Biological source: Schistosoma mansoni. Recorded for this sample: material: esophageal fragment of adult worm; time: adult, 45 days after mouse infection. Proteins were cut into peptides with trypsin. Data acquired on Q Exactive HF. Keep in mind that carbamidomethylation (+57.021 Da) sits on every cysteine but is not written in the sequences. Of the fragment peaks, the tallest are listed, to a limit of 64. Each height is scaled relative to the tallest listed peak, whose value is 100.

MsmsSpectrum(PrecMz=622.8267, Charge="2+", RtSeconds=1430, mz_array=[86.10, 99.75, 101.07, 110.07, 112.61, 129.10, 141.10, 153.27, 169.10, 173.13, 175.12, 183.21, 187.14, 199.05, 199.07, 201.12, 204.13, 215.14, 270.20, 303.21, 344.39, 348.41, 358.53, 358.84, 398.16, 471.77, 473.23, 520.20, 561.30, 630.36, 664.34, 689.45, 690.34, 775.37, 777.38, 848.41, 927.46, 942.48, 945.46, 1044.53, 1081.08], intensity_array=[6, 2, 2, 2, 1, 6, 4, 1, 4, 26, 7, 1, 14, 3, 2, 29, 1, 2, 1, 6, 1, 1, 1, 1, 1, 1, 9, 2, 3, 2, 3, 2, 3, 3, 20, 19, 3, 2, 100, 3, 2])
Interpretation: SIVPASEEEKR (99%)
Elemental formula: C52H89N15O20
Error: -1.6 ppm
Share of listed intensity explained: 80%
Bonds covered: 8 of 10
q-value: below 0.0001
Protein: F-actin-capping protein subunit beta (A0A5K4F8V1)
Order not fixed by the main ion series: S1-I2
Explained peaks: y8 (945.46), b2 (201.12), a2 (173.13), y6 (777.38), y7 (848.41), y8^2 (473.23), y1 (175.12), y2 (303.21), imm L/I (86.10), internal PA (169.10), internal PA-28 (141.10), y4 (561.30), y8-18 (927.46), y9 (1044.53), y5 (690.34)